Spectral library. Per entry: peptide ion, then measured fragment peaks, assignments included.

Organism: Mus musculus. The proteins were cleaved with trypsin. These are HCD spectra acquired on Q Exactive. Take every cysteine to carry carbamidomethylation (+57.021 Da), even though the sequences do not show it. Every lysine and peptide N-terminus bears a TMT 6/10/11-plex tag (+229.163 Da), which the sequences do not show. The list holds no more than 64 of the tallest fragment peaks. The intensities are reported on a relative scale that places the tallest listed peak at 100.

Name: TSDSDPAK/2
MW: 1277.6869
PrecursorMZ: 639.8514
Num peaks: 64
100.076 2
102.056 4
112.076 2
116.071 9
142.086 11
144.066 2
144.102 7
146.081 5
156.102 3
158.118 100
160.097 7
170.118 7
172.133 8
174.112 2
176.160 5
184.133 15
186.076 40
186.113 5
188.128 37
190.071 7
200.128 10
202.144 10
212.128 2
230.139 3
230.170 34 whole tag
244.155 6
262.165 2
264.108 2
273.181 2
274.165 5
287.192 5
301.141 2
301.175 2
317.171 5
319.186 5
321.166 3
329.171 12
329.207 5
331.219 7 b1
333.165 2
333.202 6
341.171 2
345.166 3
347.218 6
349.161 2
359.182 2
373.197 10
374.224 2
375.249 13
376.275 25 y1
377.192 8
447.312 5 y2
489.253 2
533.277 22 b3
534.341 2
544.366 68 y3
663.352 5
717.323 2 b5-H2O
735.336 40 b5
746.424 2 y5
1121.570 2
1122.573 2
1123.574 5
1124.575 5
Estimated confidence: confident